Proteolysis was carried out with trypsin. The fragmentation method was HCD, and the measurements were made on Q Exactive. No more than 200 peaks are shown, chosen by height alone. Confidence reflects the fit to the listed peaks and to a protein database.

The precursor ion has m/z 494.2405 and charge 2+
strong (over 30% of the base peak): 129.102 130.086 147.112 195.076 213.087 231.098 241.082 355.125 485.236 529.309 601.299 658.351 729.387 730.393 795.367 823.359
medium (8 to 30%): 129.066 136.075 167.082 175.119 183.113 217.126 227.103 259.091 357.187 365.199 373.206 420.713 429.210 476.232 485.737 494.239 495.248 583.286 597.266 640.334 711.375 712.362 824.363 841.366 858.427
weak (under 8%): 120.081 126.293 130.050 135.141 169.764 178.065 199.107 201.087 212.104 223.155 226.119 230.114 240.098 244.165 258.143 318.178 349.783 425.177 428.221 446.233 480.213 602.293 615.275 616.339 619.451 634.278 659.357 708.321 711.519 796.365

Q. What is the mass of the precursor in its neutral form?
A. 986.466 Da [(m/z − 1.00728) × 2].

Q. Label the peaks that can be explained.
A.
  147.112 y1
  373.206 y3
  529.309 y4
  658.351 y5
  729.387 y6
  365.199 y6^2
  858.427 y7
  259.091 b2
  615.275 b5
  841.366 b7
  129.102 y1-18
  130.086 y1-17
  258.143 y2-18
  640.334 y5-18
  711.375 y6-18
  712.362 y6-17
  420.713 y7-18^2
  241.082 b2-18
  597.266 b5-18
  823.359 b7-18
  231.098 a2
  485.236 precursor-18^2
  494.239 precursor^2
  199.107 int. PE-28
  201.087 int. EA
  227.103 int. PE
  357.187 int. AER
  485.737 precursor-18^2 13C
  659.357 y5 13C
  730.393 y6 13C
  824.363 b7-18 13C

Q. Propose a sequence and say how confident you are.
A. EEAERPEK (high)

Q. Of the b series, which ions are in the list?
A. b2, b5 and b7.

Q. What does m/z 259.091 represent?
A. Assignment for m/z 259.091: b2, i.e. the first 2 residues (EE), charge 1+.

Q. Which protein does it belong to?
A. Glucosidase 2 subunit beta (Prkcsh, O08795), residues 181 to 188.